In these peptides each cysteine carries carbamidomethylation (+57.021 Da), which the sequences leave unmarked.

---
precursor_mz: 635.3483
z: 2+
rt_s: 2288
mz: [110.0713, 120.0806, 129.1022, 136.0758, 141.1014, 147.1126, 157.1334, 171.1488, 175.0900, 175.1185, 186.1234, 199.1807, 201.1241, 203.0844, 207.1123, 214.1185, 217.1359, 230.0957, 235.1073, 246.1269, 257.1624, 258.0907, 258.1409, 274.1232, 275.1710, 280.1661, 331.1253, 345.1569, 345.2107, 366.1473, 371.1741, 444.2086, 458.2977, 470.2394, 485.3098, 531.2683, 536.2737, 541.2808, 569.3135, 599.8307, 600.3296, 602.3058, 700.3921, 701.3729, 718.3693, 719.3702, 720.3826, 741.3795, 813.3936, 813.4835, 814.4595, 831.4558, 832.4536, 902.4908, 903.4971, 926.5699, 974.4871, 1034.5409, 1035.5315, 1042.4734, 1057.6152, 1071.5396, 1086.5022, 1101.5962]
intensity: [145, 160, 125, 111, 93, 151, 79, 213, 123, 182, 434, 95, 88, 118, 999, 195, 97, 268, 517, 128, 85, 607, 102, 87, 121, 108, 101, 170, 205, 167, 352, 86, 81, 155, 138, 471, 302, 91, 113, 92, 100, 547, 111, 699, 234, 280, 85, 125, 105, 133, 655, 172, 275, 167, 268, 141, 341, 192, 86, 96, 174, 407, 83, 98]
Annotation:
- 171.1488: a2
- 175.1185: y1
- 371.1741: int(PCL)
- 470.2394: int(VPCL)
- 531.2683: y5
- 536.2737: y10(2+)
- 541.2808: int(PCLVA)
- 569.3135: b5
- 602.3058: y6
- 701.3729: y7
- 814.4595: y8
- 974.4871: y9
- 1071.5396: y10
Sequence: VVPCLVAPMAGR, very likely, 90%
Modifications: only the fixed ones; Calculated monoisotopic mass: 1268.6733 Da; Matched intensity: 33%; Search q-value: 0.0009; Precursor neutral mass: 1268.682 Da
Likely interfering peptide: NVMILTNPVAAK (2+), giving y1 147.1126, b2 214.1185, b3 345.1569, y5 485.3098, y7 700.3921, y8 813.4835, y9 926.5699

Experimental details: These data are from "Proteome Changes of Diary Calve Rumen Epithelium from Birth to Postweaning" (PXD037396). The material is from Bos taurus. The sample: strain: Holstein; material: rumen epithelium. Proteolysis: trypsin. Which instrument and fragmentation? Q Exactive HF and HCD.